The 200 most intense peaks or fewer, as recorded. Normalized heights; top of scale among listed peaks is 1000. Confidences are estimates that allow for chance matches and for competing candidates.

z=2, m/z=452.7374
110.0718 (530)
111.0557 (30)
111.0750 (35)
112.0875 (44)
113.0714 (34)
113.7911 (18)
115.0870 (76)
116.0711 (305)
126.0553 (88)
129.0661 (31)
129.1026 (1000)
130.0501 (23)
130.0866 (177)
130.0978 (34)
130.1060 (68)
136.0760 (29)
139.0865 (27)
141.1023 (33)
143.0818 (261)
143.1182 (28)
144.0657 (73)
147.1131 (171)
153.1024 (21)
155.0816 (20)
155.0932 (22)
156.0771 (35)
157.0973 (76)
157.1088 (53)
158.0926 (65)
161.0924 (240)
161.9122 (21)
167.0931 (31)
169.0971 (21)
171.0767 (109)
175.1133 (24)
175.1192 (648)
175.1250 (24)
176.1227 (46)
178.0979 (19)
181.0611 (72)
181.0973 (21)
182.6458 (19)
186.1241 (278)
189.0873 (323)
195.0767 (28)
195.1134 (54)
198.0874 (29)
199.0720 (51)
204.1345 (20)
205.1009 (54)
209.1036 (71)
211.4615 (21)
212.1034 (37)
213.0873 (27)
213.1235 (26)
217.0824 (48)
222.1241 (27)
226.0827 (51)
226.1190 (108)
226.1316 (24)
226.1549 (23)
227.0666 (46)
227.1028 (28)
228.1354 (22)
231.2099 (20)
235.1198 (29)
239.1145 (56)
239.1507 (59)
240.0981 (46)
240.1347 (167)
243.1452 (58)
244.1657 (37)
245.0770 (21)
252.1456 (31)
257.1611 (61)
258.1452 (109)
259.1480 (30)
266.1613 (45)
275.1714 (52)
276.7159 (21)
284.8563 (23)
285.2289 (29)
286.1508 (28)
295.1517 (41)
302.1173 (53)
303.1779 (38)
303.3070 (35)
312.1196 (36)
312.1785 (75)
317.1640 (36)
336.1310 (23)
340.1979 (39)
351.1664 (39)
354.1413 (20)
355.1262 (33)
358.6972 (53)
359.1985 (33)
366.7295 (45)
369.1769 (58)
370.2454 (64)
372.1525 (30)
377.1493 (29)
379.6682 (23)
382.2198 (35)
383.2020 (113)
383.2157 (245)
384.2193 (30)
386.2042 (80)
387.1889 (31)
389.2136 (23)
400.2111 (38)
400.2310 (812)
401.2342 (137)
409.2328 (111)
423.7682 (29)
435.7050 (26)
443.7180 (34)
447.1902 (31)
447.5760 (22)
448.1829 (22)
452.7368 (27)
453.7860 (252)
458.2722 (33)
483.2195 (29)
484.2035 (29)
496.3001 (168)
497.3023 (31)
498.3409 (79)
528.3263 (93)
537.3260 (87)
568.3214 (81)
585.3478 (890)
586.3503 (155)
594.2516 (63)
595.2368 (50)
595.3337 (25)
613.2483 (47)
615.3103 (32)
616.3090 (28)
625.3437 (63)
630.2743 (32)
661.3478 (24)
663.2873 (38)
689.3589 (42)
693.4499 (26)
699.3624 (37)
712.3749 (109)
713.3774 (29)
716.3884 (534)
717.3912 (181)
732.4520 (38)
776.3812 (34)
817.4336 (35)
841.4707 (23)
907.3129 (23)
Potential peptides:
- STMGKPQR, near certain
PTMs: none
Chemical formula: C36H65N13O12S
Theoretical neutral mass: 903.4596 Da
Mass error: +0.7 ppm
Intensity explained: 38%
Cleavages seen: 7 of 7
Protein: Large ribosomal subunit protein uL1 (Rpl10a, P53026)
Order not shown by the fragments: none
Assignments:
585.3478 y5
400.2310 y3
175.1192 y1
716.3884 y6
189.0873 b2
161.0924 a2
717.3912 y6 13C
586.3503 y5 13C
401.2342 y3 13C
383.2020 y3-NH3
171.0767 b2-H2O
528.3263 y4
568.3214 y5-NH3
158.0926 y1-NH3
157.1088 y1-H2O
358.6972 y6^2+
302.1173 b3-H2O
176.1227 y1 13C
112.0875 Imm-R-NH3
303.1779 y2
699.3624 y6-NH3
317.1640 internal MGK
382.2198 y3-H2O
817.4336 y7
359.1985 y6^2+ 13C
377.1493 b4
286.1508 y2-NH3
452.7368 prec^2+

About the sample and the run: The sample under study is from Mus musculus. Sample conditions: strain: C57BL/6J; material: isolated lung alveolar type 2 cells; genotype: Sftpc I73T knock-in (I73T/CreERT). Protease: trypsin. Instrument used: Q Exactive HF. Fragmentation used: HCD.